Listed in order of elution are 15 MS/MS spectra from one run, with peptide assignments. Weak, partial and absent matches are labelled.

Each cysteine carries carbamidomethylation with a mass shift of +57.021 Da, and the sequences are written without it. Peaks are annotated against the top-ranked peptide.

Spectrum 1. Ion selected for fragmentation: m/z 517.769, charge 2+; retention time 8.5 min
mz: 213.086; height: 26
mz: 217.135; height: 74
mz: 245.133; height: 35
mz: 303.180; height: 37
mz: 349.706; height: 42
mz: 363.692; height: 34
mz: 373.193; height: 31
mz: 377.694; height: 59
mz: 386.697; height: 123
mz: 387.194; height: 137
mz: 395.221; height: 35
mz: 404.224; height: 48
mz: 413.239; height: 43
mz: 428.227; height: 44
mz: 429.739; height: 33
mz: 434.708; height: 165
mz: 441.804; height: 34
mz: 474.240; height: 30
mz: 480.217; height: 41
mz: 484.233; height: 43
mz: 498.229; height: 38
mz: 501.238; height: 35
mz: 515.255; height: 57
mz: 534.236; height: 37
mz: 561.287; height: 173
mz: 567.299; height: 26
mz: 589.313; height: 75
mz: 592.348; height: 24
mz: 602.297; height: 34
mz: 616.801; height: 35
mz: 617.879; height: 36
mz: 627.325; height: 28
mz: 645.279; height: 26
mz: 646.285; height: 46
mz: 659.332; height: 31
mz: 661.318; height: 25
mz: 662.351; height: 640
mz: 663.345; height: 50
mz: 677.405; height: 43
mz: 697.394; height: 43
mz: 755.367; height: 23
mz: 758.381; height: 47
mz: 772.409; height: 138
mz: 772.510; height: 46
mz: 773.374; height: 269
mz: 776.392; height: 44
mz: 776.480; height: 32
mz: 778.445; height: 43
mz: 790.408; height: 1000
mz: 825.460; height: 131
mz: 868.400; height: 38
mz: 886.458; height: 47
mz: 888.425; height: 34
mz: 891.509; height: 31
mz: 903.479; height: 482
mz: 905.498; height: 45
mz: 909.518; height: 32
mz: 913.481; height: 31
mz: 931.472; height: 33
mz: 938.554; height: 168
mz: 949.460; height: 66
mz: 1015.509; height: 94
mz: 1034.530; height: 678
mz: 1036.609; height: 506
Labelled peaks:
y5: 662.351
y6 +Q: 790.408
y7 +L: 903.479
b2 +ML: 245.133
b3 +Q: 373.193
b4 +T: 474.240
b7 +ERE: 888.425
y6-H2O: 772.409
y6-NH3: 773.374
y6-H2O²⁺: 386.697
y6-NH3²⁺: 387.194
y7-NH3: 886.458
a2: 217.135
parent: 1034.530
Peptide: MLQTEREK (70%)
Measured neutral mass: 1033.523 Da

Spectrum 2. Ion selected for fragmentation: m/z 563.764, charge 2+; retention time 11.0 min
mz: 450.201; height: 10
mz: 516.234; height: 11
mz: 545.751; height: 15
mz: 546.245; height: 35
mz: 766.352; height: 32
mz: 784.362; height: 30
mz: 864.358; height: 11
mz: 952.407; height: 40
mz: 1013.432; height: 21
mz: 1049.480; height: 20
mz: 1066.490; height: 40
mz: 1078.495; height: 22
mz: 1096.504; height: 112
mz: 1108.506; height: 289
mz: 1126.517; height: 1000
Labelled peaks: none
Peptide: unidentified
Measured neutral mass: 1125.513 Da

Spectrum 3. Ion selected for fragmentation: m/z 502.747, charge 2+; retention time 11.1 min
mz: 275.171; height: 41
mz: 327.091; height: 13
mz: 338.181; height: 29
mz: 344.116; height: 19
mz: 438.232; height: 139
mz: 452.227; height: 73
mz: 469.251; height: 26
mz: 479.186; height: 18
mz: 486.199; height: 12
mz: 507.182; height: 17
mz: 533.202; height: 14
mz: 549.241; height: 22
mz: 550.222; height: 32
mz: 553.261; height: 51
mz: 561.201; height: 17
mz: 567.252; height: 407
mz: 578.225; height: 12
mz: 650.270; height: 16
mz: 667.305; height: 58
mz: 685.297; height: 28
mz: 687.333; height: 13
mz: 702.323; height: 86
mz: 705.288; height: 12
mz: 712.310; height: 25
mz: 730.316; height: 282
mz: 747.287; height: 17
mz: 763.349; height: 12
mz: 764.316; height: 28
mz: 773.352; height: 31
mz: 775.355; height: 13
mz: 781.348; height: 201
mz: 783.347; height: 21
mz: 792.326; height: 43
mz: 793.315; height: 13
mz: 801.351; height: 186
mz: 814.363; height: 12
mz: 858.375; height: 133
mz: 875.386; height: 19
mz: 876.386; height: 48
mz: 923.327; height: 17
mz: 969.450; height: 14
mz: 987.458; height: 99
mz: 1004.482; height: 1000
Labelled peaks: none
Peptide: unidentified
Measured neutral mass: 1003.479 Da

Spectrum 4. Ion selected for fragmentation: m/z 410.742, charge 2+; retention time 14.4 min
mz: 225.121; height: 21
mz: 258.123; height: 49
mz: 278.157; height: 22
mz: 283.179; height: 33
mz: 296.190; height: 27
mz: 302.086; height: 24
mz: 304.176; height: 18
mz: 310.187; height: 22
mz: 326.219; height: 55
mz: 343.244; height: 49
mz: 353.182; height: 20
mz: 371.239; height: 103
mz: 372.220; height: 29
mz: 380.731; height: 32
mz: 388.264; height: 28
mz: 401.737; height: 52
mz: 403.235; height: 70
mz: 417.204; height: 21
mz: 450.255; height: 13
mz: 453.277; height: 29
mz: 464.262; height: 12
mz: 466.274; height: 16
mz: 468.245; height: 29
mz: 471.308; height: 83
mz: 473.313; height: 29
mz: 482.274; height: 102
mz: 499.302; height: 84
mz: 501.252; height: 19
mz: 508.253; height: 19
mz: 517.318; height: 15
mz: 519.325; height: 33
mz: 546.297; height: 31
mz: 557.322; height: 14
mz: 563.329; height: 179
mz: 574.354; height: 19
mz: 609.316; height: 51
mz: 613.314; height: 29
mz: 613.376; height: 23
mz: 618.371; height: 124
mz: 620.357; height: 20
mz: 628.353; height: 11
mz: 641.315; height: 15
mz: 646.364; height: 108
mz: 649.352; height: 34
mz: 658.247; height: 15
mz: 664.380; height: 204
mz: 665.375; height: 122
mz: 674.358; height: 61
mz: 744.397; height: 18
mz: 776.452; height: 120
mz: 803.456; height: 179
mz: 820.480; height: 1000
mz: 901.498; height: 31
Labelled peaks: none
Peptide: no peptide assigned
Measured neutral mass: 819.469 Da

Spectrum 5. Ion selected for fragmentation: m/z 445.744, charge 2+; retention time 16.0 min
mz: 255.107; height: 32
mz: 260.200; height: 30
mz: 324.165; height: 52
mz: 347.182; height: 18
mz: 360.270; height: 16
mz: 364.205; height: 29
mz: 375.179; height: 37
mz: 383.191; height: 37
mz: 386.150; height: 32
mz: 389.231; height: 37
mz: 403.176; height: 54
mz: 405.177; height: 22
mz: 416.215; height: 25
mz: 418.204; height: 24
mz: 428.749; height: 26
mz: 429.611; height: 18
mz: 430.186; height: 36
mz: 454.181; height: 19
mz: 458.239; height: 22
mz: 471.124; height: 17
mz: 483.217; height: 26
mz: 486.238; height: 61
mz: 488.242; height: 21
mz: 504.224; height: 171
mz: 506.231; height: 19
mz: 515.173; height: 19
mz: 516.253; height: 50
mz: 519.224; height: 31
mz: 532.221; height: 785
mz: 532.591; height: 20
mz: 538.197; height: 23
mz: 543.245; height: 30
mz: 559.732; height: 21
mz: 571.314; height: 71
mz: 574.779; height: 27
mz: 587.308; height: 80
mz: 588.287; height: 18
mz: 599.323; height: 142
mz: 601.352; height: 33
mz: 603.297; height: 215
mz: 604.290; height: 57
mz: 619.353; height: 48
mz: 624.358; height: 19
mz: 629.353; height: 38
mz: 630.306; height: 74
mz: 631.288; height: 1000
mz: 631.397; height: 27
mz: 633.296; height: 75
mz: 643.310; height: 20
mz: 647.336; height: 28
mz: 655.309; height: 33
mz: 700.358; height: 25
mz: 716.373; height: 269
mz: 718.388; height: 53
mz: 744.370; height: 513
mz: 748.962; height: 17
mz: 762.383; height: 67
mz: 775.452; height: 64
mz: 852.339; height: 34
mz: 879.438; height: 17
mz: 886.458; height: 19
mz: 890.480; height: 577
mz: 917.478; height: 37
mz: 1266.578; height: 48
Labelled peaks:
y2 +IK: 260.200
y5 +MEV: 619.353
y6 +R: 775.452
b3 +DRM: 403.176
b4 +E: 532.221
b5 +V: 631.288
b6 +I: 744.370
b2-NH3: 255.107
b3-NH3: 386.150
a3: 375.179
a4: 504.224
a5: 603.297
parent: 890.480
Peptide: DRMEVIK (90%)
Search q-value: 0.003; Taxon: Flavobacterium johnsoniae; Measured neutral mass: 889.473 Da

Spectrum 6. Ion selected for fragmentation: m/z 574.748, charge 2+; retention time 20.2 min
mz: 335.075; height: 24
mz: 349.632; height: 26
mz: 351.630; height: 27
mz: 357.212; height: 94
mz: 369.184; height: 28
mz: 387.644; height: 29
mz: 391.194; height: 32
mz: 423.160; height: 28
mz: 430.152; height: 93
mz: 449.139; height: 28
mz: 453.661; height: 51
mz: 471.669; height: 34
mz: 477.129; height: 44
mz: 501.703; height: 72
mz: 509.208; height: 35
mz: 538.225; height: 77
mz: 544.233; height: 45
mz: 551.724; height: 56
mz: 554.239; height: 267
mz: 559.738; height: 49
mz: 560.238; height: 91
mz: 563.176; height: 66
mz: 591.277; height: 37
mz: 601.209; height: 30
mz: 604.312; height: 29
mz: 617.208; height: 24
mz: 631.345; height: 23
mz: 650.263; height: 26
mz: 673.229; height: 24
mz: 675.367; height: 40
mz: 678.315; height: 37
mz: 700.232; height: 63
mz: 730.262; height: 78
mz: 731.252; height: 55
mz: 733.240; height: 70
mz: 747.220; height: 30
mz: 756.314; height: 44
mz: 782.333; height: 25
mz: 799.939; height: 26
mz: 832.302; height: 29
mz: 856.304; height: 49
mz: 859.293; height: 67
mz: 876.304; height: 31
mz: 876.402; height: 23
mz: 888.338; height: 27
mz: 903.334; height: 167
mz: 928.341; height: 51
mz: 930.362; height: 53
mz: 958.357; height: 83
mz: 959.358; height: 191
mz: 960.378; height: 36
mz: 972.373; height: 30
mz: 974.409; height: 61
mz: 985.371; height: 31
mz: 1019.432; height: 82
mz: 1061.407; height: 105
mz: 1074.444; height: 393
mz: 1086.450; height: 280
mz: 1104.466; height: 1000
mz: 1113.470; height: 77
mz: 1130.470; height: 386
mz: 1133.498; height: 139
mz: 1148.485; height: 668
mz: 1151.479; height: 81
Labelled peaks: none
Peptide: no peptide assigned
Measured neutral mass: 1147.481 Da

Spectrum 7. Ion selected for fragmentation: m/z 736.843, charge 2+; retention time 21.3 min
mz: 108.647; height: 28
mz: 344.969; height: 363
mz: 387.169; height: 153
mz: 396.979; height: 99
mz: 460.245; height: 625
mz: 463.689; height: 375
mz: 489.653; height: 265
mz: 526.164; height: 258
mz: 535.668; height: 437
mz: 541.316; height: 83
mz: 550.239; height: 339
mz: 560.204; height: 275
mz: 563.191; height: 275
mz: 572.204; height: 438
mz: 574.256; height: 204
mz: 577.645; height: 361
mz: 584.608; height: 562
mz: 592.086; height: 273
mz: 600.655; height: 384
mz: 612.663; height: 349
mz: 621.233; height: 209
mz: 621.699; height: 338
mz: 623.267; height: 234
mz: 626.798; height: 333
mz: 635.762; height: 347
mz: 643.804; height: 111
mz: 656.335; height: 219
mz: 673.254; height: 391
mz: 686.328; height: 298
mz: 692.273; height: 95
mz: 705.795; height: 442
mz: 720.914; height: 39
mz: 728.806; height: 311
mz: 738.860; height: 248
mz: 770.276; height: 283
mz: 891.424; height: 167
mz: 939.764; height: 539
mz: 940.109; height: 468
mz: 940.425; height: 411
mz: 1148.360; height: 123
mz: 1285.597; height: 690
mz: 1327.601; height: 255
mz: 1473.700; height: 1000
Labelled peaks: none
Peptide: unknown
Measured neutral mass: 1471.671 Da

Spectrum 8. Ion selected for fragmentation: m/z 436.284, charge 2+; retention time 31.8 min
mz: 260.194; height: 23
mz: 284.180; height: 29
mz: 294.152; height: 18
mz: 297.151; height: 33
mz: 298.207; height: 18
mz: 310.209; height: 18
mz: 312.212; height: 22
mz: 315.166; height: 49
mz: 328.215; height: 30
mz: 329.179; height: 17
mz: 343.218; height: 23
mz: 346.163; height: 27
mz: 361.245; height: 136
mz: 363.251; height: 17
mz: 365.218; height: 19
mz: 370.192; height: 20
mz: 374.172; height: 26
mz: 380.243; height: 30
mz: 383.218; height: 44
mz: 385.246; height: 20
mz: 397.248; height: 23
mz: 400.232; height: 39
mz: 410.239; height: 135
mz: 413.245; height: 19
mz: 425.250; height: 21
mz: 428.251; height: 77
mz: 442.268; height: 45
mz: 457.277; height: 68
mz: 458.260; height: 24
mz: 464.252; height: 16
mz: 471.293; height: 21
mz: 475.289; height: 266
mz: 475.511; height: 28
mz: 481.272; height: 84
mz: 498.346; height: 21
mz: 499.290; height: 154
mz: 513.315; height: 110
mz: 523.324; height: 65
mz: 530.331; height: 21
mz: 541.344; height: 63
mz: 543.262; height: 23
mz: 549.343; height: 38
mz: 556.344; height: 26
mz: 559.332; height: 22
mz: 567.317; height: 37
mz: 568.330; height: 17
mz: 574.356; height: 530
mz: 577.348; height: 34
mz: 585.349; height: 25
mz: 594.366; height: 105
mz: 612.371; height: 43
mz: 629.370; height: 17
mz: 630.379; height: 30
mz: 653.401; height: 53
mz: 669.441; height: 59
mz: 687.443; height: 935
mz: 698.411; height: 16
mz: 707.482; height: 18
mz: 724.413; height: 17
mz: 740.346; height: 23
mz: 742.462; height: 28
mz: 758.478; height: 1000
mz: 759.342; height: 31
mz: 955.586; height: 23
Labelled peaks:
y2 +LK: 260.194
y3 +T: 361.245
y4 +N: 475.289
y5 +V: 574.356
y6 +L: 687.443
y7 +A: 758.478
b6: 612.371
y4-H2O: 457.277
y4-NH3: 458.260
y5-H2O: 556.344
b6-H2O: 594.366
internal-VNT: 315.166
internal-LVNT: 428.251
Peptide: IALVNTLK (98%)
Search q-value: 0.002; Taxon: Flavobacterium johnsoniae; Measured neutral mass: 870.553 Da

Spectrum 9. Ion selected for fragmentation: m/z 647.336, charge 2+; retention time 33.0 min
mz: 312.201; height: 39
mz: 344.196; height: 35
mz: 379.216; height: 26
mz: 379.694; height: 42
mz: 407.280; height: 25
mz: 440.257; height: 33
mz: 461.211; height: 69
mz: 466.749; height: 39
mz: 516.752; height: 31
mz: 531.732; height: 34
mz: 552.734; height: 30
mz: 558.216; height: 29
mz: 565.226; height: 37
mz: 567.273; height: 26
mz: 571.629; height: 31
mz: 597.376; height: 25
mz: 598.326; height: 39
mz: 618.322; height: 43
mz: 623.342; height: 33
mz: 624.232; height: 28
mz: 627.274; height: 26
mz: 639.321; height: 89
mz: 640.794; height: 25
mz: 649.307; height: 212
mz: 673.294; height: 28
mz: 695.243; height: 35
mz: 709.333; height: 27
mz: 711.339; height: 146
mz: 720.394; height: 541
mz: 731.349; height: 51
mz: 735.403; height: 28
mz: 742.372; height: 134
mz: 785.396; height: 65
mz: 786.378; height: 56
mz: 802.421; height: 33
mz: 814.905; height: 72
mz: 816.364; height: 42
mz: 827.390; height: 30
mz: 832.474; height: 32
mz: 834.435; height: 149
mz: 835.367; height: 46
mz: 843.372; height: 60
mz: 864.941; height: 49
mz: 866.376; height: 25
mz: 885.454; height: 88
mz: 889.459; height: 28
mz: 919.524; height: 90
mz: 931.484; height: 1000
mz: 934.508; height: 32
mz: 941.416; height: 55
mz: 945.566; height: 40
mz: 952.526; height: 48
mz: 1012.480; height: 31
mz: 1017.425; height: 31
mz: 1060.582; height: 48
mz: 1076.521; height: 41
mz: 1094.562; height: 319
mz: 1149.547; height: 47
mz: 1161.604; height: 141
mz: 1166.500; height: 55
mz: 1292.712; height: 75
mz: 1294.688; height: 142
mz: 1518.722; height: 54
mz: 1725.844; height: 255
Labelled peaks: none
Peptide: no reliable match
Measured neutral mass: 1292.657 Da
Part of the spectrum fits: EAYPNPYEALK [z=2] - y5 623.342, y6 720.394, y7 834.435, b7 835.367, y8 931.484

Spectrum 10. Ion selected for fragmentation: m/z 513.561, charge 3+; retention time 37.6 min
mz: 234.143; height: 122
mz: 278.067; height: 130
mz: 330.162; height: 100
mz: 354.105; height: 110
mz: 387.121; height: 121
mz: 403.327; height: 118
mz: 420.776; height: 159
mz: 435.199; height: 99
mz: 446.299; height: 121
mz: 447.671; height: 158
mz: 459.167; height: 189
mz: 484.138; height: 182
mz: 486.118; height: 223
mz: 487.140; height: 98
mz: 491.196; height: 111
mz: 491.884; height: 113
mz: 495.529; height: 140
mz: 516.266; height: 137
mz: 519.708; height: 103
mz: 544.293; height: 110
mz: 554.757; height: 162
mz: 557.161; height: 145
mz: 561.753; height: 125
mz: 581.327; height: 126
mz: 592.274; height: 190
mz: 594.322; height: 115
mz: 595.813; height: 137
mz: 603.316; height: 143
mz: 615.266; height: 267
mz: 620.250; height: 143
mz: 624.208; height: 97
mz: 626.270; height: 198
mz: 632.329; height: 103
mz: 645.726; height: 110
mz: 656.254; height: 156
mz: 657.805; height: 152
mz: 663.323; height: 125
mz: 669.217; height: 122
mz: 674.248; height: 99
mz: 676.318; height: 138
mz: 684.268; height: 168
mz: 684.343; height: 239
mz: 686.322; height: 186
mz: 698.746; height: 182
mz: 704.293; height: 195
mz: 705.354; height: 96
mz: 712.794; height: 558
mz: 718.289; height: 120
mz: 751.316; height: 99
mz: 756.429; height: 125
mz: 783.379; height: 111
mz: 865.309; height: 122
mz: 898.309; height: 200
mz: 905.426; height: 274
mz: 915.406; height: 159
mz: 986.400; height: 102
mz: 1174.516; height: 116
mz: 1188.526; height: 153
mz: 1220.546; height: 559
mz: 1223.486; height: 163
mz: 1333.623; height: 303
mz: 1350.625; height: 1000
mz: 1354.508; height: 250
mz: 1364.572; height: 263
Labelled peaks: none
Peptide: none found
Measured neutral mass: 1537.661 Da

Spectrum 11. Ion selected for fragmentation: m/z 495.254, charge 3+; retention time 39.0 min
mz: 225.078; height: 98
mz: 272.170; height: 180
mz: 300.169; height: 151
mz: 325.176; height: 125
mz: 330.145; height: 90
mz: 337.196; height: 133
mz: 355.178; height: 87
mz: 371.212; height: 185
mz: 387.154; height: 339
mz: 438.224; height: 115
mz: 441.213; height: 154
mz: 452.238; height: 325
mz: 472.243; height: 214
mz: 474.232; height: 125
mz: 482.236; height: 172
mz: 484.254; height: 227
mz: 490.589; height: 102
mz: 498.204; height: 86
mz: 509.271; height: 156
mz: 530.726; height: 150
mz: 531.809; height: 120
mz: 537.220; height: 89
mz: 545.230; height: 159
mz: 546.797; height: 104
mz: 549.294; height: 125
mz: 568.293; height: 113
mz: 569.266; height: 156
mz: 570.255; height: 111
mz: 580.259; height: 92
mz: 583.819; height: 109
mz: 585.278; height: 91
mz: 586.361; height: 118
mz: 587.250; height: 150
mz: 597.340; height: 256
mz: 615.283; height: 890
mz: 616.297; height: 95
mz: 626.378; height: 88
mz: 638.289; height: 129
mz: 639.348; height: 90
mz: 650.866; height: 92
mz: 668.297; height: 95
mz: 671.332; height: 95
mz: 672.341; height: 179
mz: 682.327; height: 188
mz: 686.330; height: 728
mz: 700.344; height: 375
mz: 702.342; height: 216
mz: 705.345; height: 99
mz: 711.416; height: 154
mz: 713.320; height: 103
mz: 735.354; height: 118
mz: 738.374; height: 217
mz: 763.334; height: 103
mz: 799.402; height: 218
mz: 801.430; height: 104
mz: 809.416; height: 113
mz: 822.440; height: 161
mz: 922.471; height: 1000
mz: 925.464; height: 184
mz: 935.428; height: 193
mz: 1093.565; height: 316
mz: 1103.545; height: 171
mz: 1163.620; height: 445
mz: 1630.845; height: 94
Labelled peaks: none
Peptide: unidentified
Measured neutral mass: 1482.740 Da
Part of the spectrum fits: LWATNNIAGLTSHLEHAK [z=4] - b2 300.169, y4 484.254, y5 597.340, b6 700.344, y8 922.471, y11 1163.620

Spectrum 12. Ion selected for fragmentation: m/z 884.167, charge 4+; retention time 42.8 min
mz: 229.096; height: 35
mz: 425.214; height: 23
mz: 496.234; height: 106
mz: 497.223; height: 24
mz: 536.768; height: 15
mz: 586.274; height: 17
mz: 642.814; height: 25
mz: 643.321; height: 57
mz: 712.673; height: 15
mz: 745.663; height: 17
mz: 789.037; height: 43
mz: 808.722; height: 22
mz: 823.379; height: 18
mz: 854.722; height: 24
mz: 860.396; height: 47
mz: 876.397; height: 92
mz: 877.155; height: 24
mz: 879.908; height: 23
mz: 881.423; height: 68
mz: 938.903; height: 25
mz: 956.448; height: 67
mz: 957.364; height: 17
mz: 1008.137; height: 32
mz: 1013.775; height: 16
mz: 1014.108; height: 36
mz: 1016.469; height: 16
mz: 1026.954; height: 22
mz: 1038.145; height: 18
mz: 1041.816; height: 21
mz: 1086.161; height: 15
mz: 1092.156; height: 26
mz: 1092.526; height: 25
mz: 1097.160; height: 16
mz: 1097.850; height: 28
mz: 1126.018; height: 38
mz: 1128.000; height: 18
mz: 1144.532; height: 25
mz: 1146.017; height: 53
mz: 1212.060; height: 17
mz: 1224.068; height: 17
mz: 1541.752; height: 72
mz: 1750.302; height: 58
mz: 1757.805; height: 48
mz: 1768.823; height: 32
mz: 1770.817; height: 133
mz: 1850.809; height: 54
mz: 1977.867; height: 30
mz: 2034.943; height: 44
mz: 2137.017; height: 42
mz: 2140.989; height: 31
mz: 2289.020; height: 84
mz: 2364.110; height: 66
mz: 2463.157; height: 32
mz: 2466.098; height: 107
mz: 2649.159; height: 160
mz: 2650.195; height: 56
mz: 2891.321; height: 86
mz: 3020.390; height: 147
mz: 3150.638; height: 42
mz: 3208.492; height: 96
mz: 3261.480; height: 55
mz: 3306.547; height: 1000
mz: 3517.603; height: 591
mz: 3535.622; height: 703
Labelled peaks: none
Peptide: no confident match
Measured neutral mass: 3532.639 Da

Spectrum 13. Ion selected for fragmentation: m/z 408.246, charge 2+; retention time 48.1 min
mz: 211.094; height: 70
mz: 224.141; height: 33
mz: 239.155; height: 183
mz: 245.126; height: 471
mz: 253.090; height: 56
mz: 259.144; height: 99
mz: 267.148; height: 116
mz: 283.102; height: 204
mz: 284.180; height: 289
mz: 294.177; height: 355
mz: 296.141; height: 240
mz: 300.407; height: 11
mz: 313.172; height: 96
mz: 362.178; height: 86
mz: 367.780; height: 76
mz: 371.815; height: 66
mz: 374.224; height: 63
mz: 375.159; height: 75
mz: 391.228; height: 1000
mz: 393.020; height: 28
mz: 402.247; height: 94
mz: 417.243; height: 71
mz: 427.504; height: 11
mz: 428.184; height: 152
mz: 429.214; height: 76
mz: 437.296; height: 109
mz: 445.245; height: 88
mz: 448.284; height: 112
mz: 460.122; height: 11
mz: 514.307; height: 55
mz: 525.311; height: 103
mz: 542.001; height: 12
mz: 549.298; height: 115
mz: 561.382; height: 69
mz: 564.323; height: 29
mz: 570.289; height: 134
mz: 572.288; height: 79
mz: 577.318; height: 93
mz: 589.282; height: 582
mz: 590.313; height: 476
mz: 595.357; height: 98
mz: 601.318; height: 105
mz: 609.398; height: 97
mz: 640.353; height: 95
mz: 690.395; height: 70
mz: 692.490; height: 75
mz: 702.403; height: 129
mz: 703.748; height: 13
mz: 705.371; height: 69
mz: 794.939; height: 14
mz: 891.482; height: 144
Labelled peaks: none
Peptide: no confident match
Measured neutral mass: 814.477 Da

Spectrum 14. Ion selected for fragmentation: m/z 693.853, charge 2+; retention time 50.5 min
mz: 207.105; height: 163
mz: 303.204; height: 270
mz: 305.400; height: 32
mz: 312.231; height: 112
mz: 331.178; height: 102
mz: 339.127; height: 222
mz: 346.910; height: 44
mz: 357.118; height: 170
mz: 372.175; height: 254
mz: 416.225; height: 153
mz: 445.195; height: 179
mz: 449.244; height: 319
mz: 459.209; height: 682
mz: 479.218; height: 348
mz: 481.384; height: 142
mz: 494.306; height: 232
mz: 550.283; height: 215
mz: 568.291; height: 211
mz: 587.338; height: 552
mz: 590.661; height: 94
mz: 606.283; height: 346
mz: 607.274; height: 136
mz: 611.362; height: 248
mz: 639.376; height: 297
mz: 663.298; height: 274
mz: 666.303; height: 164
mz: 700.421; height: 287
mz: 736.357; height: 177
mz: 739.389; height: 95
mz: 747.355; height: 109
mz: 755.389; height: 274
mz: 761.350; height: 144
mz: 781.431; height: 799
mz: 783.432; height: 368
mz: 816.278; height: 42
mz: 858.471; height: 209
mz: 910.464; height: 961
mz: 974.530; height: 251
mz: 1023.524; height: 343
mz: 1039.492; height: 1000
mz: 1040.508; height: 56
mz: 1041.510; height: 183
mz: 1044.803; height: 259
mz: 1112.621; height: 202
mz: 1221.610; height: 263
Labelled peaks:
y3 +GVK: 303.204
y7: 781.431
y8 +E: 910.464
b5: 606.283
y10-NH3²⁺: 568.291
y11-H2O: 1221.610
internal-LEE: 372.175
internal-SLEE: 459.209
Peptide: FSLEESIFMGVK (40%)
Measured neutral mass: 1385.691 Da

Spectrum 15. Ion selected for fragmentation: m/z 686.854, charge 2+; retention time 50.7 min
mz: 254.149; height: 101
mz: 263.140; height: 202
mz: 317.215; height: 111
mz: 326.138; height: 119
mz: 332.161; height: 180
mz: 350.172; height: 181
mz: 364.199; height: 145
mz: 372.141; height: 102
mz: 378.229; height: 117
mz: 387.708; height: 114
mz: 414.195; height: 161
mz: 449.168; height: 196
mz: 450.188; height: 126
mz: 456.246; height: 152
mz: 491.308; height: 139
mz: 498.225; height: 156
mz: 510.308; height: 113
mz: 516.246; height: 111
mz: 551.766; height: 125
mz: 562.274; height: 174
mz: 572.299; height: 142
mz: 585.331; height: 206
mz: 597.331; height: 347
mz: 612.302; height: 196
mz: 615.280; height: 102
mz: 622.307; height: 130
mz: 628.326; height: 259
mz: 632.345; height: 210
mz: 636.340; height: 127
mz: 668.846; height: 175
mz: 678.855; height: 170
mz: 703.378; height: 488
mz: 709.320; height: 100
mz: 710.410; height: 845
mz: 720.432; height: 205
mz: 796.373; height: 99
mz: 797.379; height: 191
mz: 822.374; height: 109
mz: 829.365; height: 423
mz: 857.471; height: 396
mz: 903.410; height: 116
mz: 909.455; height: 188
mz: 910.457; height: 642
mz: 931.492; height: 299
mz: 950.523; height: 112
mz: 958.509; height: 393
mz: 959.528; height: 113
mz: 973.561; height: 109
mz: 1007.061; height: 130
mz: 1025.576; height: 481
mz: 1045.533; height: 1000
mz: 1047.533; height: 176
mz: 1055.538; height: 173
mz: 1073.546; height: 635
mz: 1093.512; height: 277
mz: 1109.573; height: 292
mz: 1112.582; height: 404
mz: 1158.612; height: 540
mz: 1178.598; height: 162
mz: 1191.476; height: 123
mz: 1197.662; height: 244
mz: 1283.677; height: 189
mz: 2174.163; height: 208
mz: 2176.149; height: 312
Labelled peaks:
y5: 597.331
y6 +I: 710.410
y7 +F: 857.471
y8 +T: 958.509
y9 +D: 1073.546
y9-H2O: 1055.538
y11-H2O: 1283.677
b5-H2O: 498.225
Peptide: ADIDTFISYISK (90%)
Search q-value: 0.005; Taxon: Flavobacterium johnsoniae; Measured neutral mass: 1371.693 Da
Probably co-isolated: VYSILSFGWSGR [z=2] - b2 263.140, b3 350.172, y5 562.274, y7 796.373, y8 909.455, y10 1109.573

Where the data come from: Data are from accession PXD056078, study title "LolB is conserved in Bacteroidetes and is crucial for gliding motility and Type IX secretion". The specimen is from Flavobacterium johnsoniae. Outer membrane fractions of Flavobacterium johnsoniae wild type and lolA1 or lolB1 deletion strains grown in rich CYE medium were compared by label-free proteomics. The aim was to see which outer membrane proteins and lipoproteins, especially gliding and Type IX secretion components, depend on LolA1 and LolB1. Proteolytic enzyme: trypsin. Run on timsTOF Pro.